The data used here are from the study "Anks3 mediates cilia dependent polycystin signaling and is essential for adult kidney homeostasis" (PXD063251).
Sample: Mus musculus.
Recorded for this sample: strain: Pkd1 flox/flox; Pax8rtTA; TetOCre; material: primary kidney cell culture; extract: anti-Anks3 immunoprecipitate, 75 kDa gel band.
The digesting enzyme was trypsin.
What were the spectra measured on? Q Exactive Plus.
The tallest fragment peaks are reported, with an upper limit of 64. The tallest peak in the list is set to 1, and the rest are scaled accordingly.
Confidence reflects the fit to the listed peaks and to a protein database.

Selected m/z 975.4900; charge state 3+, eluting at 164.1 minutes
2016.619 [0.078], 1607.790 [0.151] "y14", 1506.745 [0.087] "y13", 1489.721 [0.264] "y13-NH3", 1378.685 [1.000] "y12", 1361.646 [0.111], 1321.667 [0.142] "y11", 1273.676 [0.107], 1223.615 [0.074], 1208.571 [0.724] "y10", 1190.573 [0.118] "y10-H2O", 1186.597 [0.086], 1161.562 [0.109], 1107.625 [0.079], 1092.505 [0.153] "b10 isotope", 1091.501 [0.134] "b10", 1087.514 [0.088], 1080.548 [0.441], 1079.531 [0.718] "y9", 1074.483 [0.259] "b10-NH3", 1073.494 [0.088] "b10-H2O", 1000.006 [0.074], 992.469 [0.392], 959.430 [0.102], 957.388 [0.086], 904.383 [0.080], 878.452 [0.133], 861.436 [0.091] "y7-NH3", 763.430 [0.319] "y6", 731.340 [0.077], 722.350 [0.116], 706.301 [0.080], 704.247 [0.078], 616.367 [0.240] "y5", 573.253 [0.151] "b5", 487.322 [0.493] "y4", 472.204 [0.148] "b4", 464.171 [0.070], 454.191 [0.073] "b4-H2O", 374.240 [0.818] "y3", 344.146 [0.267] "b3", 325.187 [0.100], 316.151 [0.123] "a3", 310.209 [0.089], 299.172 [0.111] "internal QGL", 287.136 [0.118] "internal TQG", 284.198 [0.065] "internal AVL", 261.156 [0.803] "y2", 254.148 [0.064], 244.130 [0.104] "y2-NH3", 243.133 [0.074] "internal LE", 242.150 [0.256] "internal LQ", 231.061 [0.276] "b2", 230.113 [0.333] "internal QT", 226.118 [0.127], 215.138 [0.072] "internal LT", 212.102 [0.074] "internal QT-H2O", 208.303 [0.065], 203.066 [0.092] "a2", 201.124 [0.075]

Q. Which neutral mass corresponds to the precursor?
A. Evaluating 3 × (m/z − 1.00728) gives 2923.448 Da.

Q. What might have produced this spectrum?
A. DDLQTNSFAVLLTQGLESNDFEILNK
Chance of being right: 0.99